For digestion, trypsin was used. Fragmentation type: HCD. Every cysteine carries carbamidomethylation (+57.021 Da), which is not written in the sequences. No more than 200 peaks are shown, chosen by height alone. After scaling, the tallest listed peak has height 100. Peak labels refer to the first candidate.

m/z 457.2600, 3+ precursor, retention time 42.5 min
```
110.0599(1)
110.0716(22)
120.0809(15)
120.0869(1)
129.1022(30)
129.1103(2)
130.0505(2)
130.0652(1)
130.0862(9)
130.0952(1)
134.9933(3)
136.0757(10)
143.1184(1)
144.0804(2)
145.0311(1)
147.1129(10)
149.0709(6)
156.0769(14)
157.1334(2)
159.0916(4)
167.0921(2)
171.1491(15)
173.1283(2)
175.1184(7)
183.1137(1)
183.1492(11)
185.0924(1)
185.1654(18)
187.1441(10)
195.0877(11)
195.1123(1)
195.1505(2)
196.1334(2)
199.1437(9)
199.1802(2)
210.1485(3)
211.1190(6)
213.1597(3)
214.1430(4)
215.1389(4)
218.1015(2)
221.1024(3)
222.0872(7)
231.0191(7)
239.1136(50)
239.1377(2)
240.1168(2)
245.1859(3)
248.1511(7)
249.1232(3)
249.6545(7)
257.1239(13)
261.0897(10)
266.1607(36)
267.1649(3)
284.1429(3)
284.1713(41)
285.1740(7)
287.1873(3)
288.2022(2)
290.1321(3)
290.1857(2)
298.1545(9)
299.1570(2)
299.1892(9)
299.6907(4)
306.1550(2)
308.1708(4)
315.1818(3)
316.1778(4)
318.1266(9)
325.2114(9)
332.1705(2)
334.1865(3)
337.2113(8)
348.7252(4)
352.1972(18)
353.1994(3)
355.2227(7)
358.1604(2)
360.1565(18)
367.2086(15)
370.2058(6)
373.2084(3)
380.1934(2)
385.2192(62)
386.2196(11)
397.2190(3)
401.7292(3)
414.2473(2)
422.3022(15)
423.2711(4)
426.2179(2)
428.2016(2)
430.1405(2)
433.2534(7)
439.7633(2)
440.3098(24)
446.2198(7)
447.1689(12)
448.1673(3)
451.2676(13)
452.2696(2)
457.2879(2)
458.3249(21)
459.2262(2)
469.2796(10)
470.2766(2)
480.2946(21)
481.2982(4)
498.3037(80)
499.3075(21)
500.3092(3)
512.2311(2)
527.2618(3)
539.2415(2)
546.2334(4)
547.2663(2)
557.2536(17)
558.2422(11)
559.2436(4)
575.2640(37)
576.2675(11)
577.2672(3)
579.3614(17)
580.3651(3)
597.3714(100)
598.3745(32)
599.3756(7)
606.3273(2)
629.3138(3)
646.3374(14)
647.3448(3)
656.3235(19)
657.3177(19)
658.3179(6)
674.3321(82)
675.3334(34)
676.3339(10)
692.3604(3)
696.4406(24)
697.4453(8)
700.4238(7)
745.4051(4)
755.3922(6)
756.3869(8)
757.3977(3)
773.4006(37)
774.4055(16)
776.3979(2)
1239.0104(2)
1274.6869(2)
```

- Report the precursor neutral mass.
  Mass (neutral) 1368.758 Da, computed as (m/z − 1.00728) × 3.

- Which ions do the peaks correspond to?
    147.1129 y1 +K
  284.1713 y2 +H
  385.2192 y3 +T
  498.3037 y4 +I
  249.6545 y4(2+)
  597.3714 y5 +V
  299.1892 y5(2+)
  696.4406 y6 +V
  348.7252 y6(2+)
  315.1818 b2 +KW
  446.2198 b3 +M
  575.2640 b4 +E
  674.3321 b5 +V
  773.4006 b6 +V
  129.1022 y1-18
  130.0862 y1-17
  266.1607 y2-18
  367.2086 y3-18
  480.2946 y4-18
  579.3614 y5-18
  290.1857 y5-18(2+)
  298.1545 b2-17
  557.2536 b4-18
  558.2422 b4-17
  656.3235 b5-18
  755.3922 b6-18
  287.1873 a2
  547.2663 a4
  646.3374 a5
  745.4051 a6
  171.1491 int. VV-28
  185.1654 int. VI-28
  187.1441 int. IT-28
  199.1437 int. VV
  211.1190 int. TH-28
  213.1597 int. VI
  215.1389 int. IT
  221.1024 int. TH-18
  239.1136 int. TH
  261.0897 int. ME
  290.1321 int. WM-28
  318.1266 int. WM
  334.1865 int. ITH-18
  352.1972 int. ITH
  360.1565 int. MEV
  447.1689 int. WME
  451.2676 int. VITH
  459.2262 int. MEVV
  546.2334 int. WMEV
  110.0716 imm(H)
  159.0916 imm(W)
  240.1168 int. TH isotope
  267.1649 y2-18 isotope
  285.1740 y2 isotope
  299.1570 b2-17 isotope
  299.6907 y5(2+) isotope
  353.1994 int. ITH isotope
  386.2196 y3 isotope
  452.2696 int. VITH isotope
  481.2982 y4-18 isotope
  499.3075 y4 isotope
  500.3092 y4 2nd isotope
  559.2436 b4-17 isotope
  576.2675 b4 isotope
  577.2672 b4 2nd isotope
  580.3651 y5-18 isotope
  598.3745 y5 isotope
  599.3756 y5 2nd isotope
  647.3448 a5 isotope
  675.3334 b5 isotope
  676.3339 b5 2nd isotope
  697.4453 y6 isotope
  774.4055 b6 isotope

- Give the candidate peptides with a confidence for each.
  KWMEVVVITHK
Reliability: 99%

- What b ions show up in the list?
  b2, b3, b4, b5 and b6.

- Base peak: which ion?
  The ion observed at m/z 597.3714 is y5. It represents the last 5 residues (VITHK), charge 1+.

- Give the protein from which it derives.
  Transformation/transcription domain-associated protein (TRRAP, Q9Y4A5), residues 1473 to 1483.